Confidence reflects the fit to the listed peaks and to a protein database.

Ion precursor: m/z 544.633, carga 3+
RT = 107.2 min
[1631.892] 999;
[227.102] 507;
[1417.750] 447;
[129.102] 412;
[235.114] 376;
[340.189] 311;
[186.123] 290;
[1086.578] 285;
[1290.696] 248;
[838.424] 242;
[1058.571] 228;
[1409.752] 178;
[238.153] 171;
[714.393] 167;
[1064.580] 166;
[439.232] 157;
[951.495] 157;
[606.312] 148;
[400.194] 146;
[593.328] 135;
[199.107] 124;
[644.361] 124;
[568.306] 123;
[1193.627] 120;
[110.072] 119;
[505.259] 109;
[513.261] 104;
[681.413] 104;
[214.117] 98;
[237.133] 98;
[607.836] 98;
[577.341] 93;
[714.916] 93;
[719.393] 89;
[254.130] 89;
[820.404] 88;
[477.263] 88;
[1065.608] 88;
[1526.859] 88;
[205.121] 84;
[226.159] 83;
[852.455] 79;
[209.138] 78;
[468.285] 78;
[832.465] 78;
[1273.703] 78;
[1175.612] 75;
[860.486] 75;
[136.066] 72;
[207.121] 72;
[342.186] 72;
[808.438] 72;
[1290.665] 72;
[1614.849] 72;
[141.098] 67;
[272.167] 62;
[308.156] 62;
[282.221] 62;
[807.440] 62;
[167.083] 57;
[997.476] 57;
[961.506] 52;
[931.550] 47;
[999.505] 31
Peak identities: {"205.121": "y2 +VS", "439.232": "y4 +PH", "838.424": "y7 +ENR", "951.495": "y8 +L", "1064.580": "y9 +L", "1193.627": "y10 +E", "1290.665": "y11 +P", "214.117": "b2 +NV", "568.306": "b5 +KPE", "1290.696": "b11", "714.393": "b12(2+) +H", "1526.859": "b13 +V", "820.404": "y7-18", "1175.612": "y10-18", "1273.703": "b11-17", "1409.752": "b12-18", "186.123": "a2", "1631.892": "prec", "340.189": "int. PEL", "400.194": "int. ENR", "505.259": "int. NRPH", "110.072": "immonium H"}
Top candidate: NVKPELLENRPHVS
Probability correct: 99%
Competing matches: none in contention
Modified residues: none; Monoisotopic mass: 1630.8791 Da; Matched intensity: 44%; Precursor neutral mass: 1630.877 Da

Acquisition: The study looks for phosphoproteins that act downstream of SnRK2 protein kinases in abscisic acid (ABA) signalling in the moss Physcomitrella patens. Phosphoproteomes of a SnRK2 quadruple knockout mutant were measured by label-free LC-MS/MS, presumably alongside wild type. Conditions of this sample: organism: Physcomitrella patens. Peptides were produced with trypsin as the protease. The data come from TripleTOF 5600.